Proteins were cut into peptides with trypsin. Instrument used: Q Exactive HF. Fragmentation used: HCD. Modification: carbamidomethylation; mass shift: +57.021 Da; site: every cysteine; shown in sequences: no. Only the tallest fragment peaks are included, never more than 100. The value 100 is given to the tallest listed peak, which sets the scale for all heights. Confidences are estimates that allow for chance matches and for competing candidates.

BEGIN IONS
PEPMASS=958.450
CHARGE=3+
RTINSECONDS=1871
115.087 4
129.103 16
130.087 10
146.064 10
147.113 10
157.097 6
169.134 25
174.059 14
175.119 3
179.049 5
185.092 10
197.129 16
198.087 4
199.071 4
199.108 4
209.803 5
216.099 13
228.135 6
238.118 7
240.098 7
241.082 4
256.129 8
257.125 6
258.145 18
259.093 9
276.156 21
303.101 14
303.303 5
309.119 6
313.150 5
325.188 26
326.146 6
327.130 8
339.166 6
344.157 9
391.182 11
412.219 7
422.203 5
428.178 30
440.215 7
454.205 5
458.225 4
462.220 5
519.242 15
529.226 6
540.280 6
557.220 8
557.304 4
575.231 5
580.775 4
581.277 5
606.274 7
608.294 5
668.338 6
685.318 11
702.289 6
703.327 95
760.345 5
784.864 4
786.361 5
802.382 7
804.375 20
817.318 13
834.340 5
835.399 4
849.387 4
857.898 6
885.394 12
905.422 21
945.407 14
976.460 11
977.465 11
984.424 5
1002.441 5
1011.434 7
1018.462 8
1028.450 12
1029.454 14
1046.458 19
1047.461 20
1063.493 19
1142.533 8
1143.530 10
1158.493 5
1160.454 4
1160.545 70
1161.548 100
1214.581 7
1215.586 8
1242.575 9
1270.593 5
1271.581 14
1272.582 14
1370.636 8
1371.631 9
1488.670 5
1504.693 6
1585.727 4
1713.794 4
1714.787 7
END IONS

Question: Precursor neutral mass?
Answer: First m/z − 1.00728, then × 3: 2872.328 Da.

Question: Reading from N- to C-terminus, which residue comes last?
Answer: Lysine, i.e. K.

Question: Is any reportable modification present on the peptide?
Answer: Yes, it has acetylation on the N-terminus.

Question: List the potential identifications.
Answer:
  (+42.01)-MEEGGRDKTPVQSQQPSATTPSGADEK (confidence 0.99)

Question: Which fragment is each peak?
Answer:
  147.113 y1
  276.156 y2
  391.182 y3
  462.220 y4
  519.242 y5
  606.274 y6
  703.327 y7
  804.375 y8
  905.422 y9
  976.460 y10
  1063.493 y11
  1160.545 y12
  580.775 y12²⁺
  174.059 b1
  303.101 b2
  702.289 b6
  817.318 b7
  945.407 b8
  1046.458 b9
  1242.575 b11
  1370.636 b12
  1585.727 b14
  1713.794 b15
  129.103 y1-H2O
  130.087 y1-NH3
  258.145 y2-H2O
  685.318 y7-H2O
  786.361 y8-H2O
  1142.533 y12-H2O
  1270.593 y13-H2O
  1271.581 y13-NH3
  1028.450 b9-H2O
  146.064 a1
  1018.462 a9
  1214.581 a11
  157.097 internal-PS-CO
  169.134 internal-PV-CO
  185.092 internal-PS
  197.129 internal-PV
  198.087 internal-QS-H2O
  199.108 internal-TP
  216.099 internal-QS
  228.135 internal-VQ
  238.118 internal-PSA-H2O
  241.082 internal-EE-H2O
  256.129 internal-PSA
  257.125 internal-QQ
  259.093 internal-EE
  313.150 internal-QPS
  325.188 internal-PVQ
  326.146 internal-QSQ-H2O
  344.157 internal-QSQ
  412.219 internal-PVQS
  428.178 internal-PSGAD
  458.225 internal-PSATT
  540.280 internal-PVQSQ
  557.220 internal-PSGADE
  668.338 internal-PVQSQQ
  581.277 y12²⁺ M+1
  977.465 y10 M+1
  1029.454 b9-H2O M+1
  1047.461 b9 M+1
  1143.530 y12-H2O M+1
  1161.548 y12 M+1
  1215.586 a11 M+1
  1272.582 y13-NH3 M+1
  1371.631 b12 M+1
  1714.787 b15 M+1

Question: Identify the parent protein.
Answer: 26S proteasome non-ATPase regulatory subunit 2 (Psmd2, Q8VDM4), residues 1 to 27.